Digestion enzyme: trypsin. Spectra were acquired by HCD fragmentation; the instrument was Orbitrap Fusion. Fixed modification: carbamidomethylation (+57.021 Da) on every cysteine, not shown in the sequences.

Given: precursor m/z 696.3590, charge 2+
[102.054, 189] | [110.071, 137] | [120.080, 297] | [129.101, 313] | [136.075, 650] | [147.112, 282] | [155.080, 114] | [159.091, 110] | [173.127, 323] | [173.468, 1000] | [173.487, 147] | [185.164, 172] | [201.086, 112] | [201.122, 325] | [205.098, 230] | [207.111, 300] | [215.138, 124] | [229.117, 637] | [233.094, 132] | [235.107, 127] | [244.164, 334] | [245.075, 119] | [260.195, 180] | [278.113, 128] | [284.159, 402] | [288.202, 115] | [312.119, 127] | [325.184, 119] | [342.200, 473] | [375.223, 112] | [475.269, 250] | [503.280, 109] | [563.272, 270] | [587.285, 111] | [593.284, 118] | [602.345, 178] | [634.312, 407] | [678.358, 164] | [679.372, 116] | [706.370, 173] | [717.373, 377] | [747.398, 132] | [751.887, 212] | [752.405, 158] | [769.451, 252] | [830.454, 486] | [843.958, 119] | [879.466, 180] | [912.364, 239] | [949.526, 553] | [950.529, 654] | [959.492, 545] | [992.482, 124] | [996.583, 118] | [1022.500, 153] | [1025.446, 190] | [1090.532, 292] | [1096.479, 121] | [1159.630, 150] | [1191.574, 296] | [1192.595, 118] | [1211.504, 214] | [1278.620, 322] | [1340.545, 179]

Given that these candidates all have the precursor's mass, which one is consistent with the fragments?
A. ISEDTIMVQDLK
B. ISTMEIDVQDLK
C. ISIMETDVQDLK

B, that is, ISTMEIDVQDLK. Count of matched b and y ions: 8 for A, 12 for B and 9 for C.

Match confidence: firm
Ion assignments: 102.054: imm(E), 129.101: y1-H2O, 147.112: y1, 173.127: a2, 201.122: b2, 260.195: y2, 284.159: b3-H2O, 375.223: y3, 503.280: y4, 587.285: y10-H2O^2+, 602.345: y5, 717.373: y6, 830.454: y7, 959.492: y8, 1090.532: y9, 1191.574: y10, 1278.620: y11